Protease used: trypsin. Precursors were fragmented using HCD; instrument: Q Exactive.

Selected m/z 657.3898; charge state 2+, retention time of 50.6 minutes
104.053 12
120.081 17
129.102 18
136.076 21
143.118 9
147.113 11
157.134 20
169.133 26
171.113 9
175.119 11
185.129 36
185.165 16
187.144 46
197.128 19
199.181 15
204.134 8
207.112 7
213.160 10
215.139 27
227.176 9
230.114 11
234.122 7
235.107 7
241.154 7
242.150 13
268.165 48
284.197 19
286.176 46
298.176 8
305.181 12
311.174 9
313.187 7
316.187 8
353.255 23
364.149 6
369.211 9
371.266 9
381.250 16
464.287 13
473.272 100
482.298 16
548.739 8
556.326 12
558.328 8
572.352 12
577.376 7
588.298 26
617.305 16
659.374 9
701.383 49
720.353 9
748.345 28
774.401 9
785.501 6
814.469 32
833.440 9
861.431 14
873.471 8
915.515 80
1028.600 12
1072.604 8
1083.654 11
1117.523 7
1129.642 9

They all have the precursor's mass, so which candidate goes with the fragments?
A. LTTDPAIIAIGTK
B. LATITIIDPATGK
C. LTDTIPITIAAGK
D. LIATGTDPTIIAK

B, which is LATITIIDPATGK. The matched b and y ions number 4 for A, 12 for B, 3 for C and 3 for D.

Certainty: 0.99
Peaks accounted for: y1 147.11, y2 204.13, y3 305.18, y5 473.27, y6 588.30, y7 701.38, y8 814.47, y9 915.52, y10 1028.60, y11 1129.64, b2 185.13, b3 286.18, y1-18 129.10, y11-18^2 556.33, b3-18 268.17, b4-18 381.25, b5-18 482.30, a2 157.13, int. TI-28 187.14, int. TI-18 197.13, int. II-28 199.18, int. TI 215.14, int. II 227.18, int. ATG 230.11, int. TIT-18 298.18, int. TIT 316.19